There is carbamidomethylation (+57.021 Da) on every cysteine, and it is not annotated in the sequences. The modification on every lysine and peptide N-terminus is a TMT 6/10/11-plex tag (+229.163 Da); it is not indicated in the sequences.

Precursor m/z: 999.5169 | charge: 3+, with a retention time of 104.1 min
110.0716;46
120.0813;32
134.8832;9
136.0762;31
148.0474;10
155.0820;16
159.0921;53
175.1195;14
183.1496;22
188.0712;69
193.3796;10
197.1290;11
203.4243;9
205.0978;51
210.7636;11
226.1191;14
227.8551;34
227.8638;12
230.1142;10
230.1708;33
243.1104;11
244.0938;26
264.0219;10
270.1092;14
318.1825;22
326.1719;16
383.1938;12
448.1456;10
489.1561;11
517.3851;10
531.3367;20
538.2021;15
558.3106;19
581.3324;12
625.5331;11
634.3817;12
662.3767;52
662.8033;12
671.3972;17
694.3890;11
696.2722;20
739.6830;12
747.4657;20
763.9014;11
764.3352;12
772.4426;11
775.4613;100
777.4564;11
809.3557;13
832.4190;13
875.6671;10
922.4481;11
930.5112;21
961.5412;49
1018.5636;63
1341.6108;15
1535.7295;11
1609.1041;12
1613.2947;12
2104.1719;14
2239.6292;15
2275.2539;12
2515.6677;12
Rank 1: ITSMLWGPLDETIITGHDNGNIAIW
Match confidence: very likely
Elemental formula: C133[13C]4H211N32[15N]O40S; Intensity explained: 42%; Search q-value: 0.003; Protein's organism: Drosophila melanogaster; Cleavage: one end was not made by the enzyme; Residues whose order the peaks leave open: I1-S3, P8-A23
Peak labels: 110.0716 [immonium H], 159.0921 [immonium W], 205.0978 [y1], 230.1708 [tag ion], 318.1825 [y2], 326.1719 [int. PLD], 383.1938 [int. GPLD], 531.3367 [b3], 634.3817 [a4], 662.3767 [b4], 747.4657 [a5], 775.4613 [b5], 961.5412 [b6], 1018.5636 [b7]

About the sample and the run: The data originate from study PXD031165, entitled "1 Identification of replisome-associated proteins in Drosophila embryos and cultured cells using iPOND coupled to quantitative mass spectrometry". The specimen is from Drosophila melanogaster. Conditions of this sample: extract: iPOND streptavidin pull-down of EdU-labelled nascent chromatin; multiplexed conditions: EdU pulse and thymidine chase replicates. For digestion, trypsin was used. For these spectra the fragmentation method was HCD.